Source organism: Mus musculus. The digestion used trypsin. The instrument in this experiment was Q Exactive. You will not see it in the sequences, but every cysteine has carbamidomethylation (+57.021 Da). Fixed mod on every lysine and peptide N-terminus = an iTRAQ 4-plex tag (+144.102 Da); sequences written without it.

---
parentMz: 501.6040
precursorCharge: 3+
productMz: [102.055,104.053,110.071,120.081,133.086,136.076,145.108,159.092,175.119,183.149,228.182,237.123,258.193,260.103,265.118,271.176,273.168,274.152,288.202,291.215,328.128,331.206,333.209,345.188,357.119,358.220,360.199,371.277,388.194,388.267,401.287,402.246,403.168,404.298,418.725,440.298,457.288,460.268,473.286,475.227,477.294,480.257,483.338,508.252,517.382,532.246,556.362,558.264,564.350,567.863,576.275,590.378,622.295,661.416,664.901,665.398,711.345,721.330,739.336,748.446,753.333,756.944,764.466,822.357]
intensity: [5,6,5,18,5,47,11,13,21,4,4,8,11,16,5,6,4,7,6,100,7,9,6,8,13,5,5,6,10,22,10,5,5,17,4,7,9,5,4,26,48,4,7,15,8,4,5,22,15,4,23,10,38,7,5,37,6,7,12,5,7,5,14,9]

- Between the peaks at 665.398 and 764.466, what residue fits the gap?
  A gap of 99.068 fits valine (V), residue mass 99.068.

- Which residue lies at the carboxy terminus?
  It is arginine (R).

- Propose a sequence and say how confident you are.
  GASDTYVTYLIR, 99%

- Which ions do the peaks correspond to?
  {"175.12": "y1", "288.20": "y2", "401.29": "y3", "564.35": "y4", "665.40": "y5", "764.47": "y6", "273.17": "b2", "360.20": "b3", "475.23": "b4", "576.28": "b5", "739.34": "b6", "271.18": "y2-NH3", "558.26": "b5-H2O", "721.33": "b6-H2O", "711.35": "a6", "136.08": "immonium Y", "145.11": "tag ion"}

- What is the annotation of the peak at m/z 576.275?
  The annotation at m/z 576.275 is b5, which stands for the first 5 residues (GASDT), charge 1+.